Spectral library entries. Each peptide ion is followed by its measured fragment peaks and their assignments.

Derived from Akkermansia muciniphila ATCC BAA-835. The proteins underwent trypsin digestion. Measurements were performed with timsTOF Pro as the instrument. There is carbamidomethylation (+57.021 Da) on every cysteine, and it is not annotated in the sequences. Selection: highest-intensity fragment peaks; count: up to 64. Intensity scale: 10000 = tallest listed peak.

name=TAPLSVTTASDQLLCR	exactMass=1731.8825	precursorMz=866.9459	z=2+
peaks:
212.103  330
244.130  200
272.187  204
280.156  345
298.173  247 [internal PLS]
335.156  212 [y2]
347.206  260
352.114  174
355.243  212
379.229  472
383.231  249 [b4]
384.236  521
431.197  217
444.221  185
448.239  272 [y3]
498.296  253
501.262  219
518.231  182
532.196  195
533.281  199
551.319  785 [b6-18]
562.318  341
569.325  508 [b6]
581.789  223
605.236  242
632.815  320
634.360  215
640.827  253
652.360  1032 [b7-18]
670.375  1092 [b7]
673.351  362
675.847  337 [y12^2+]
686.776  255
695.300  320
735.398  234
743.397  172
754.409  174
763.386  440
771.419  182 [b8]
804.401  264 [y6]
806.400  244
806.438  328
810.362  176
823.433  521
841.799  208
844.431  206
860.934  247
869.886  225
891.436  1429 [y7]
891.869  195
929.482  176 [b10]
954.443  217
962.465  880 [y8]
1063.518  386 [y9]
1164.556  794 [y10]
1164.586  225
1350.667  187 [y12]
1542.788  779 [y14-18]
1560.799  10000 [y14]
1631.832  624 [y15]
1713.811  775
1714.872  534
1732.888  5132 [precursor]
1736.872  3020
Estimated confidence: 99%

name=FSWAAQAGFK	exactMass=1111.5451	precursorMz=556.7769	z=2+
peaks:
207.115  878 [a2]
216.103  220
235.104  427
235.111  347 [b2]
241.098  270
246.123  449 [internal SW-28]
256.106  160 [internal SW-18]
258.127  221
274.116  582 [internal SW]
274.124  582
284.143  177
294.185  179 [y2]
301.157  210
345.155  887 [internal SWA]
351.201  842 [y3]
377.187  195
386.181  174
400.204  231
403.174  1249 [b3-18]
406.259  256
421.188  405 [b3]
422.240  1924 [y4]
439.726  812 [y8^2+]
440.234  797
453.707  170
457.221  265 [internal WAAQ]
460.230  166
475.229  214
483.246  302 [y9^2+]
492.224  189 [b4]
501.238  272
514.273  190
533.269  958 [y5-17]
536.273  169
539.256  171
540.224  214
540.252  226
544.259  387
546.250  260
547.775  846 [precursor-18^2+]
550.298  2223 [y5]
561.216  165
563.286  247
615.414  276
621.333  6919 [y6]
664.332  370
674.230  172
675.349  254 [y7-17]
692.370  10000 [y7]
861.424  3235 [y8-17]
868.420  1011
878.405  446
878.446  5005 [y8]
911.429  229
929.460  306
947.423  371
947.453  161
947.482  184 [y9-18]
948.455  259 [b9-18]
965.476  2451 [y9]
975.463  396
1093.630  270
1095.504  365
1111.552  562
Estimated confidence: 99%